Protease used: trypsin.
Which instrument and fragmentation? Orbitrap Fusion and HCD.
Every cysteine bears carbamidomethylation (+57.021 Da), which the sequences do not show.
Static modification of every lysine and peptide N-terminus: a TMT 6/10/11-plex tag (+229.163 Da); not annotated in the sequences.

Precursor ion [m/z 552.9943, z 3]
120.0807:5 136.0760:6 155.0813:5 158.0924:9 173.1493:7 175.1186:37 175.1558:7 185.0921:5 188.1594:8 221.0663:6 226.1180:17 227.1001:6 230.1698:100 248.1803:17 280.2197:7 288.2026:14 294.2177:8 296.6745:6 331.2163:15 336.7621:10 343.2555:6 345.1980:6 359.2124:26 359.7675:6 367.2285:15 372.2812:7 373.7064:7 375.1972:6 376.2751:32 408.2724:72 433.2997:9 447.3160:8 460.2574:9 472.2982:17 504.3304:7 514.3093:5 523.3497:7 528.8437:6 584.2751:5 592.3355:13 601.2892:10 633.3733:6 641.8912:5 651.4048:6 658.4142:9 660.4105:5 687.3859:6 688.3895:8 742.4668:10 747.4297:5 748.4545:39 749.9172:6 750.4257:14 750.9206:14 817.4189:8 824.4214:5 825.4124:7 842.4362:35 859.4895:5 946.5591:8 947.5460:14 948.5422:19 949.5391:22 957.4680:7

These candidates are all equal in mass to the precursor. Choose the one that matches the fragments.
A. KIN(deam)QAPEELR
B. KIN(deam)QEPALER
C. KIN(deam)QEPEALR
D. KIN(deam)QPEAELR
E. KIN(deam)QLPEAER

Candidate E: KIN(deam)QLPEAER. b and y ions that find a matching peak: 7 for A, 6 for B, 7 for C, 7 for D and 10 for E.

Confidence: confident, 99%
Peaks accounted for:
  158.0924 y1-NH3
  175.1186 y1
  230.1698 tag ion
  294.2177 b1(2+)
  375.1972 y3
  408.2724 b3(2+)
  472.2982 b4(2+)
  528.8437 b5(2+)
  601.2892 y5
  633.3733 b7-NH3(2+)
  641.8912 b7(2+)
  824.4214 y7-H2O
  825.4124 y7-NH3
  842.4362 y7
  957.4680 y8